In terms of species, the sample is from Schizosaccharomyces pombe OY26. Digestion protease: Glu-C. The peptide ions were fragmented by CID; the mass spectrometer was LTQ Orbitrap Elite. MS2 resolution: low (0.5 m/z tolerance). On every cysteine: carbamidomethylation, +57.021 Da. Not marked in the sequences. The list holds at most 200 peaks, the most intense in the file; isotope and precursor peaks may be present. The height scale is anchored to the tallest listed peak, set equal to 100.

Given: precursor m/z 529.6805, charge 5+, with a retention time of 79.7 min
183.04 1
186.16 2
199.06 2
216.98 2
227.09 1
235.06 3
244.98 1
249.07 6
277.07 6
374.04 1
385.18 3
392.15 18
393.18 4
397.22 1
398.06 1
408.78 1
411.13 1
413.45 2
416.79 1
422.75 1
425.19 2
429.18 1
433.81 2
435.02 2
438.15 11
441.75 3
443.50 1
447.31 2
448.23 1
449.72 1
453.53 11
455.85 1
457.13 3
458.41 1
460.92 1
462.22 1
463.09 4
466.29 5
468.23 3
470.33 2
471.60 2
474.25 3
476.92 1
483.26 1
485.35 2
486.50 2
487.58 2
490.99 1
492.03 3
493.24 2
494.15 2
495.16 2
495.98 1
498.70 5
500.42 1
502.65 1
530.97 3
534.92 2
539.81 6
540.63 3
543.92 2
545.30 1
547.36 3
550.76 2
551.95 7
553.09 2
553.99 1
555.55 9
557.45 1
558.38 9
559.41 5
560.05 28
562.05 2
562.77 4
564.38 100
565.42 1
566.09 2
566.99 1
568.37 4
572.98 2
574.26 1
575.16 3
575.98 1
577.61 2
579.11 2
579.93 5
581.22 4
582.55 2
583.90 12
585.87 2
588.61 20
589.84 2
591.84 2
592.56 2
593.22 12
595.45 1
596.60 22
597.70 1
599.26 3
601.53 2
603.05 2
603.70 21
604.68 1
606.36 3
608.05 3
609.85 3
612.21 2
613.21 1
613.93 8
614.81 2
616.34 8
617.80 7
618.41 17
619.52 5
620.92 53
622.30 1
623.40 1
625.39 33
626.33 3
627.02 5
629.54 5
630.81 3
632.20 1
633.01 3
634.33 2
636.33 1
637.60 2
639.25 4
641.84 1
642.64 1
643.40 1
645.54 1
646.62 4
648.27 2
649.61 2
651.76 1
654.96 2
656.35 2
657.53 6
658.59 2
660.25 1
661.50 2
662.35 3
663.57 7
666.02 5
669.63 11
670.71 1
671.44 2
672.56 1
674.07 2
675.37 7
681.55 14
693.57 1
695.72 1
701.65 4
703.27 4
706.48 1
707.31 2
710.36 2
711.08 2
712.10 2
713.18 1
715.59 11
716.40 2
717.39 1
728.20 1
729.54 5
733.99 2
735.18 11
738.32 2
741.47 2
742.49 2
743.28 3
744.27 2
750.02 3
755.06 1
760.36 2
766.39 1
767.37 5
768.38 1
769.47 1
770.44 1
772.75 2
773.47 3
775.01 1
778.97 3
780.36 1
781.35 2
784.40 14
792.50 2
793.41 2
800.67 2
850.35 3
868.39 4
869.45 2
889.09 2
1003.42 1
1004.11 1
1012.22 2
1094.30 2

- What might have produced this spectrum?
    FEDQRQKLDAVVHPITQKLYSE	almost certain, 99%

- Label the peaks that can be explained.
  {"235.06": "y2", "277.07": "b2", "392.15": "b3", "393.18": "b3 isotope", "555.55": "b14^3", "593.22": "b15^3", "620.92": "b16-H2O^3", "639.25": "y5", "669.63": "b17^3", "715.59": "b12^2", "767.37": "y6", "768.38": "y6 isotope", "784.40": "b13^2 or y20-H2O^3", "868.39": "y7", "869.45": "y7 isotope"}

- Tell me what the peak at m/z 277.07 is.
  mz=277.07; ion=b2; description=the first 2 residues (FE), charge 1+